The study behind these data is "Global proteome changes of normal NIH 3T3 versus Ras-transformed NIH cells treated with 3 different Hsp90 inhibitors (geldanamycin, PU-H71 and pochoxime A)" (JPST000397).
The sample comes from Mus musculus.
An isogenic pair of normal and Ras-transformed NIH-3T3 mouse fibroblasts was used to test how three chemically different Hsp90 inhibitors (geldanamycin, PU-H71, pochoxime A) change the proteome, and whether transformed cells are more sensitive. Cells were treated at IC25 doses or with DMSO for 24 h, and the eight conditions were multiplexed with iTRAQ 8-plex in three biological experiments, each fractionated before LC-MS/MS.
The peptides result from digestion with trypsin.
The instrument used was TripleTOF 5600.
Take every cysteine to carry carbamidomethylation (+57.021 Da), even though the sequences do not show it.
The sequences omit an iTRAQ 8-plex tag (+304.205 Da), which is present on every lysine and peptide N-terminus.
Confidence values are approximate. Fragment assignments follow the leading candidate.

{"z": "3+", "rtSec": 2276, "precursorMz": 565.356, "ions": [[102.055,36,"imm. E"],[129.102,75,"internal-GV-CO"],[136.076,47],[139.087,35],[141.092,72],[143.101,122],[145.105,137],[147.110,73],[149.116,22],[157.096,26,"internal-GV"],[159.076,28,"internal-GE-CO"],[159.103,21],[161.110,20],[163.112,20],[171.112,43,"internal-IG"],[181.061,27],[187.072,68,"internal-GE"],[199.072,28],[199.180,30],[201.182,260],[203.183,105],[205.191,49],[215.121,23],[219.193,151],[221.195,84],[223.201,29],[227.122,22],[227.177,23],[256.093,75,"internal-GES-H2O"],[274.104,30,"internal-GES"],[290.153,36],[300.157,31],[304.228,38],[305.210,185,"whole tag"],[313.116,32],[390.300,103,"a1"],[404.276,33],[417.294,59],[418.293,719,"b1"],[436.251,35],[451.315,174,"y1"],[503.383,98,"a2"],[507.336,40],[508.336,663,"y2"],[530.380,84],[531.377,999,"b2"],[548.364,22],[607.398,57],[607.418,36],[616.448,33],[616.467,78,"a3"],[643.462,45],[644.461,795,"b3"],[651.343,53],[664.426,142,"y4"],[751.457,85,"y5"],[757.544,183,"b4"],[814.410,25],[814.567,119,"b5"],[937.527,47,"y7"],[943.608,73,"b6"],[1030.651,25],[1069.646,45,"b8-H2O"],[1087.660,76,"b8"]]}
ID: ILIIGESGVGK - 99%
Chemical formula: C63[13C]14H136N18[15N]2O21 | Calculated monoisotopic mass: 1693.0599 Da | Share of listed intensity explained: 70% | Cleavages seen: 10 of 10 | From protein: Ras-related protein Rab-18 (Rab18, P35293) | Position in protein: 11-21 | Organism: Mus musculus | Neutral mass: 1693.046 Da | Residues whose order the peaks leave open: none